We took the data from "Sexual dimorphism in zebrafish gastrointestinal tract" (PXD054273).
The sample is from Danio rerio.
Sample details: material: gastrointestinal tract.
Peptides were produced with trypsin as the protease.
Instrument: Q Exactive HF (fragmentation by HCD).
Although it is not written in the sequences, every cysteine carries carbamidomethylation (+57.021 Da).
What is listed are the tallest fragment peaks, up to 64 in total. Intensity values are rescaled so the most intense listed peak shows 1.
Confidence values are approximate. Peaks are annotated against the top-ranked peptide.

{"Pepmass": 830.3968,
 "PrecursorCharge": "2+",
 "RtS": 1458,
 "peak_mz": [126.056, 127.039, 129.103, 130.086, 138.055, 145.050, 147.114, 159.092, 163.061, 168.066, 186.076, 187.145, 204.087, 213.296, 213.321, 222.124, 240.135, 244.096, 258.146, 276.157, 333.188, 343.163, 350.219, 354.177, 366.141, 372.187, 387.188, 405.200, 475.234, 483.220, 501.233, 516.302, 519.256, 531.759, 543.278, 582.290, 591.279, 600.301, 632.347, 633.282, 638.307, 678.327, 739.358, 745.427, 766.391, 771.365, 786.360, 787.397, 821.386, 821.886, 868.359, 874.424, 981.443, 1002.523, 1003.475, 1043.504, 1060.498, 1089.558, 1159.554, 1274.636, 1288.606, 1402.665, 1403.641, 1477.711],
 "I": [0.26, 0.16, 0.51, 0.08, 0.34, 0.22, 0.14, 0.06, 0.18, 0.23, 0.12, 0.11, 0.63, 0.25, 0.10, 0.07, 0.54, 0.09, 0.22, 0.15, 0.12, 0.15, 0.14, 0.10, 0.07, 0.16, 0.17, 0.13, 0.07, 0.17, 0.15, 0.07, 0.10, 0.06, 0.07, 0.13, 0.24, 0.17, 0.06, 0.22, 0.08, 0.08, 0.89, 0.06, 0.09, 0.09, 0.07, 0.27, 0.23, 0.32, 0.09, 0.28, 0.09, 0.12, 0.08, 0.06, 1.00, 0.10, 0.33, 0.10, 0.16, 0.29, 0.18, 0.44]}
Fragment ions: {"y1 +K": 147.114, "y2 +E": 276.157, "y3 +E": 405.200, "y4 +W": 591.279, "y6 +PV": 787.397, "y7 +S": 874.424, "y8 +E": 1003.475, "y9 +G": 1060.498, "y10 +V": 1159.554, "y11 +E": 1288.606, "y12 +N": 1402.665, "b2 +EK": 258.146, "b3 +N": 372.187, "b4 +E": 501.233, "b5 +V": 600.301, "b7 +GE": 786.360, "y1-H2O": 129.103, "y1-NH3": 130.086, "y3-H2O": 387.188, "b2-H2O": 240.135, "b3-H2O": 354.177, "b4-H2O": 483.220, "b5-H2O": 582.290, "prec-H2O++": 821.386, "prec-NH3++": 821.886, "internal NEV": 343.163, "W immonium": 159.092}
Proposed sequence: EKNEVGESPVWEEK
Estimated probability: 0.99
Modifications: none
Bonds covered: 11 of 13
Protein: Regucalcin (rgn, Q6TLF6)
Protein positions: 12-25